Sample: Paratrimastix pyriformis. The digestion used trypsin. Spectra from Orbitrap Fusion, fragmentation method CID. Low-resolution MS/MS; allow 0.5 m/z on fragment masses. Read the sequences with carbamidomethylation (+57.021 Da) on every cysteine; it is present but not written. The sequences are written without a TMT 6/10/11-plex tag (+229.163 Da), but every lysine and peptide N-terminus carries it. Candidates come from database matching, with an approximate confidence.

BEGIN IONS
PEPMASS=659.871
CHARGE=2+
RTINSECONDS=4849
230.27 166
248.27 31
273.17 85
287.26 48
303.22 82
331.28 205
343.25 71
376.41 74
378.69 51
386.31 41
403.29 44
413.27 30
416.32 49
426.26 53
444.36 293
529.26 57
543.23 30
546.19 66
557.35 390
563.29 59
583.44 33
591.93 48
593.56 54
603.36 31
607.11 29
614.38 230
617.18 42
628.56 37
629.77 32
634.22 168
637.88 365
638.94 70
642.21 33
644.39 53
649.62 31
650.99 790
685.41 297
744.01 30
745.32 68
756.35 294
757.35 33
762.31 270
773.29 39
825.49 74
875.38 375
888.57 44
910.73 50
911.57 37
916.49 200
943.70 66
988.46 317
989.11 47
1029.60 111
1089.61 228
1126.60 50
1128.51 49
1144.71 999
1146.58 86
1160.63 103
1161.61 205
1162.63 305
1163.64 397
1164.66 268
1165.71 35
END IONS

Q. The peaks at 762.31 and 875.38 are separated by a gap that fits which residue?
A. The two peaks differ by 113.07; this matches leucine or isoleucine (L/I), residue mass 113.08.

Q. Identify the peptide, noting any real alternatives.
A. TLIQACIDR
Reliability: 0.99
Other contenders: nothing close

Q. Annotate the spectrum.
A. [(273.17, "y2-NH3 or y4-H2O^2+"), (303.22, "a1"), (331.28, "b1"), (403.29, "y3"), (416.32, "a2"), (426.26, "b2-H2O"), (444.36, "b2"), (546.19, "y4-NH3"), (557.35, "b3"), (563.29, "y4"), (617.18, "y5-NH3"), (634.22, "y5"), (650.99, "prec-H2O^2+"), (685.41, "b4"), (745.32, "y6-NH3"), (756.35, "b5"), (757.35, "b5 isotope"), (762.31, "y6"), (875.38, "y7"), (916.49, "b6"), (988.46, "y8"), (1029.60, "b7"), (1126.60, "b8-H2O"), (1144.71, "b8")]

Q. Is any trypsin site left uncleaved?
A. The peptide contains none.

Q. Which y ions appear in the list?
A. y3, y4, y5, y6, y7 and y8.

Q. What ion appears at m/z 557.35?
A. At m/z 557.35 the ion is b3, which denotes the first 3 residues (TLI), charge 1+.

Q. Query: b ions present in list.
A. b1, b2, b3, b4, b5, b6, b7 and b8.